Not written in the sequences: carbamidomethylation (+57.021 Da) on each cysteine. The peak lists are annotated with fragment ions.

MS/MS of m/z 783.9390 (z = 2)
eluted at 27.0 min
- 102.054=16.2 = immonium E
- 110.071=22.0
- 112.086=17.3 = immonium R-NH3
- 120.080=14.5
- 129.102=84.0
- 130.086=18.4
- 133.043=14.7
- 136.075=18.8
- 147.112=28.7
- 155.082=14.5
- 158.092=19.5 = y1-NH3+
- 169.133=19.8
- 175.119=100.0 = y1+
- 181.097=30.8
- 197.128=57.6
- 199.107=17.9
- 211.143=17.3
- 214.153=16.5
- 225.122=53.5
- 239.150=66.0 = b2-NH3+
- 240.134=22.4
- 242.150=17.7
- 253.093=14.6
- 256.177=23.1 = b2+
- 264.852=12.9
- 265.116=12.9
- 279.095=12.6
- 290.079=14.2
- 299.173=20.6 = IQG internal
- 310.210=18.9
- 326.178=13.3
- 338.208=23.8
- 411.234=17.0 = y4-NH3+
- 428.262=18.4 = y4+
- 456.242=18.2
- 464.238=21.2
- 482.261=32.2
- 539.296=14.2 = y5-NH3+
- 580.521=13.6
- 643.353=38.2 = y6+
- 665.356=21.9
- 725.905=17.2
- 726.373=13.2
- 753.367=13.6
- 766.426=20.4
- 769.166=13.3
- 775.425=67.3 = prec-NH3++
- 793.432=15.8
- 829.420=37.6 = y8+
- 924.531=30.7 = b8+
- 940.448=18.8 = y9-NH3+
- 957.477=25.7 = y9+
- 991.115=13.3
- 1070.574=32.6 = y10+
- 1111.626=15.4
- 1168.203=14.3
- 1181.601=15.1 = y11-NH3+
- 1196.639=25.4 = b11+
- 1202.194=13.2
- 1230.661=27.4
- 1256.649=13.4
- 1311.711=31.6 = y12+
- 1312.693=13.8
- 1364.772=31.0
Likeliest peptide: VRLQIQGESQGPVR (prob. 0.99)
Modifications: none
Elemental formula: C66H115N23O21
Calculated mass: 1565.8638 Da
Error: -0.2 ppm
Bond coverage: 8 of 13
Residues whose order the peaks leave open: V1-R2, L3-Q4, G7-E8, S9-Q10, P12-V13

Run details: Experimental condition: run type: standard. Fragmentation = HCD. No biological sample was used; the peptides were synthesised.